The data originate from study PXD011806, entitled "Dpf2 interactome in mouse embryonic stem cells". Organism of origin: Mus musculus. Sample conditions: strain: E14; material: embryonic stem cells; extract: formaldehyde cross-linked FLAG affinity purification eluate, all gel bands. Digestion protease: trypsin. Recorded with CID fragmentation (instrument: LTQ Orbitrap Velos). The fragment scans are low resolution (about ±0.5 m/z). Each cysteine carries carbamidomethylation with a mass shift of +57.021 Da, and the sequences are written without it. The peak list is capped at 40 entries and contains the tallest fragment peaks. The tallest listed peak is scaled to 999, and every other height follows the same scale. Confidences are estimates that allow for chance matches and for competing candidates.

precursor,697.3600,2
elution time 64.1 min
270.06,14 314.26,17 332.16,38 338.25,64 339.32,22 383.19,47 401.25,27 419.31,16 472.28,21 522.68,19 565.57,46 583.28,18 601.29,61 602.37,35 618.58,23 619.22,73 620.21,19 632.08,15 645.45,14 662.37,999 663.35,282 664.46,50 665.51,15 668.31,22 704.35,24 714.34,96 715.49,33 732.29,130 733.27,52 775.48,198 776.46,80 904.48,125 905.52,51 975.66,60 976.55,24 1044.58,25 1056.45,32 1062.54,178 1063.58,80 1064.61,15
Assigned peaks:
338.25 y2
662.37 y5
775.48 y6
904.48 y7
975.66 y8
1062.54 y9
332.16 b2
619.22 b5
732.29 b6
1056.45 b9
1044.58 y9-H2O
401.25 b3-H2O
472.28 b4-H2O
601.29 b5-H2O
714.34 b6-H2O
704.35 a6
620.21 b5 13C
663.35 y5 13C
715.49 b6-H2O 13C
733.27 b6 13C
776.46 y6 13C
905.52 y7 13C
976.55 y8 13C
1063.58 y9 13C
Match: LW(diox)SAEIPNLYR
ID confidence: 0.90
Mods: dioxidation on W2; Precursor error: +1.2 ppm; Intensity explained: 88%; Protein match: Beta-galactosidase (lacZ, P00722); Protein's organism: Escherichia coli; Neutral mass: 1392.705 Da; Order not shown by the fragments: L1-W2, P7-L9, Y10-R11